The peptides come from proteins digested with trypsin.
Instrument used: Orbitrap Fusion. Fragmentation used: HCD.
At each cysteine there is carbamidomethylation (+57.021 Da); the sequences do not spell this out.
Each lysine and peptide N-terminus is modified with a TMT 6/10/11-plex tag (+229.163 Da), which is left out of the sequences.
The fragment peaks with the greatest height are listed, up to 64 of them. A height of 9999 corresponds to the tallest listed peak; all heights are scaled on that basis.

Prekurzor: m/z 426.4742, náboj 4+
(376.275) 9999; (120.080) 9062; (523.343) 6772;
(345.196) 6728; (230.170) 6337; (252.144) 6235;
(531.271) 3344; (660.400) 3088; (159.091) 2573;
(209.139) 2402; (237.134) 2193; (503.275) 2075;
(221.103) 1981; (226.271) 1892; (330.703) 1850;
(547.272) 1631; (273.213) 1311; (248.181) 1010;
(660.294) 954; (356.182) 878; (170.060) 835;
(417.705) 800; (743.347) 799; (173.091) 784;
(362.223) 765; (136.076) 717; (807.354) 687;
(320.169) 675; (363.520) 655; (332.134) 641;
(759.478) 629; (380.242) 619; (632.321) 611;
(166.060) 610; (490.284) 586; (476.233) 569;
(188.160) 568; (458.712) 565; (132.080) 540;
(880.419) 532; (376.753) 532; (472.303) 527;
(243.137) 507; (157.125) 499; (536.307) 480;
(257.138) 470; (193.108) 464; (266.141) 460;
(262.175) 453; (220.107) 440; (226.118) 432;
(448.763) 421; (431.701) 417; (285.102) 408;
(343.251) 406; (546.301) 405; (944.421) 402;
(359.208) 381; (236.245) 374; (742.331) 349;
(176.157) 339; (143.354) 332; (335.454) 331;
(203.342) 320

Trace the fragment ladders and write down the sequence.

Precursor m/z = 426.4742, charge = 4+, neutral mass = 1701.868 Da.

Take water plus a proton (19.018) as the start and read the y series from the C-terminus:
y1 376.275: +357.257 = K(+229.16)
y2 523.343: +147.068 = F
y3 660.400: +137.057 = H
y4 759.478: +99.078 = V
From the last y ion to the whole peptide (MH+): 943.40 = residues left unassigned

b series, read from the N-terminus, starting from a proton (1.007):
b1 345.196: +344.189 = D with the terminal +229.16
b2 531.271: +186.075 = W
b4 807.354: +276.083 = a gap that may be E + M(+15.99) (this step gives no order)
b5 944.421: +137.067 = H

The steps fix DW[gap 276.083]HVHFK, where a mass stands for residues that they leave open.

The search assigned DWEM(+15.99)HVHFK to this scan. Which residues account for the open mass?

Gap 276.083 -> EM(+15.99) (276.078)
Calculated mass 1701.870 Da; observed 1701.868 Da.

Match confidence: 0.99
Peak annotations: 376.275: y1, 523.343: y2, 262.175: y2^2, 660.400: y3, 330.703: y3^2, 759.478: y4, 380.242: y4^2, 448.763: y5^2, 345.196: b1, 531.271: b2, 807.354: b4, 944.421: b5, 503.275: a2, 632.321: a3, 209.139: int. HV-28, 237.134: int. HV, 285.102: int. M(+15.99)H, 120.080: imm. F, 159.091: imm. W, 230.170: tag ion